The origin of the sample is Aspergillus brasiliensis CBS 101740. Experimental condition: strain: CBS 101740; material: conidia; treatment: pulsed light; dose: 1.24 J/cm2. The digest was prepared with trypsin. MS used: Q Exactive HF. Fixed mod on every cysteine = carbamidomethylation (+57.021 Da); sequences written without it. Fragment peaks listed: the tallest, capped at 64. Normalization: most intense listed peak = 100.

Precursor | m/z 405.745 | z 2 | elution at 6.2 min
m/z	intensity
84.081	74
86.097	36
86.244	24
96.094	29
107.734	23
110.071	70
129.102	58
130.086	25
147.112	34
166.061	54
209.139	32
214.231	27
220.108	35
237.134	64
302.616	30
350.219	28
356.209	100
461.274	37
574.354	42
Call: VHLVQSK
ID confidence: 0.95
Modified residues: none; Elemental formula: C36H63N11O10; Bond coverage: 4 of 6; Protein match: cAMP-dependent protein kinase (ASPBRDRAFT_405588, A0A1L9UXK0); Protein positions: 181-187
Fragment matches: y6^2 at 356.21; imm K-NH3 at 84.08; imm H at 110.07; b2 at 237.13; y1-H2O at 129.10; y5 at 574.35; y4 at 461.27; imm L/I at 86.10; y1 at 147.11; a2 at 209.14; b3 at 350.22; y1-NH3 at 130.09